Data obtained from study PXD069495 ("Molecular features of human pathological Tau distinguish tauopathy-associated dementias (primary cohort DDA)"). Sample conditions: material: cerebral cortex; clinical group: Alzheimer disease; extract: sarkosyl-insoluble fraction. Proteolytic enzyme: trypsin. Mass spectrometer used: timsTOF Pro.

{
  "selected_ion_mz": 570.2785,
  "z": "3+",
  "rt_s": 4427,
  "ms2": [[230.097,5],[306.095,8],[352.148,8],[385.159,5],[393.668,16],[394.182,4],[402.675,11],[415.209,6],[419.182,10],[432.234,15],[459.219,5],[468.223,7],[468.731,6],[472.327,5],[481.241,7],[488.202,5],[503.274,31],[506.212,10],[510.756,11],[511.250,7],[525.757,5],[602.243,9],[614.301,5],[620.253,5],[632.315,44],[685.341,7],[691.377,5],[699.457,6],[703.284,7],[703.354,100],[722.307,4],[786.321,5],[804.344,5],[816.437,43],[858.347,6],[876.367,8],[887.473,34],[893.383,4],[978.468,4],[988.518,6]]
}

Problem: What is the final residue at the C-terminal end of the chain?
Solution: The residue is arginine (R).

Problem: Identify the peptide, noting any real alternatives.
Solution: C[+71.0371]MLSNTTAIAEAWAR [very strong, 99%]

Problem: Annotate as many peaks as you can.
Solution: {"306.095": "b2", "415.209": "y3-NH3", "419.182": "b3", "432.234": "y3", "488.202": "b4-H2O", "503.274": "y4", "506.212": "b4", "602.243": "b5-H2O", "614.301": "y5-H2O", "620.253": "b5", "632.315": "y5", "685.341": "y6-H2O", "703.284": "b6-H2O", "703.354": "y6", "804.344": "b7-H2O", "816.437": "y7", "876.367": "b8-NH3", "887.473": "y8", "893.383": "b8", "988.518": "y9"}

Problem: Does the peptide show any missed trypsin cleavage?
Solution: No missed sites.

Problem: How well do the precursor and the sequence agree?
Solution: The error is +3.7 ppm, given a calculated m/z of 570.2764.